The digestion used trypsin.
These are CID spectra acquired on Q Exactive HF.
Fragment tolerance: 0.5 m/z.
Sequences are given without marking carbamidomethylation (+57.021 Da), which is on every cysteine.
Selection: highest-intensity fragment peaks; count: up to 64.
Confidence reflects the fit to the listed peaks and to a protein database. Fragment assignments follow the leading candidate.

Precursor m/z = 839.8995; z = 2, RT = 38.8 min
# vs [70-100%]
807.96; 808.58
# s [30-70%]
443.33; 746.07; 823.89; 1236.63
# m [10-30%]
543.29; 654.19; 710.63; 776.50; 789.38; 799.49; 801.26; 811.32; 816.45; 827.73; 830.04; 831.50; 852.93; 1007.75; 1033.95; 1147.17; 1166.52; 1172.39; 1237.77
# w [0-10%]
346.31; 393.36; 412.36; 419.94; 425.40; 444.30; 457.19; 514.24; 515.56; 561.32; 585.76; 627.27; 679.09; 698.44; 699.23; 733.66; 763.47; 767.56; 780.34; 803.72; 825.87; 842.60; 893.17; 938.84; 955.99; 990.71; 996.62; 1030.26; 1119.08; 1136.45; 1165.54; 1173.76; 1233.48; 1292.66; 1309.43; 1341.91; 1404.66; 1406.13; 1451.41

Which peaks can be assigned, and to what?
y3 346.31 | y4 443.33 | y5 514.24 | y6 627.27 | y8 842.60 | y11 1233.48 | y13^2 710.63 | y14^2 746.07 | b6 561.32 | b11 1165.54 | b12 1236.63 | b14 1404.66 | b6-H2O 543.29 | y4 isotope 444.30 | b12 isotope 1237.77

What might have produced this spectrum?
- STAGEDEM(+15.99)SKLAPAQK - 99%

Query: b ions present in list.
b6, b11, b12 and b14.

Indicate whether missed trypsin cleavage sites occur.
1, located after K10.

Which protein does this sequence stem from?
N-terminal acetyltransferase A complex auxiliary subunit NAA15 (NAA15, Q8VZM1), residues 579 to 594; the same sequence is also encoded elsewhere (other genes: 2).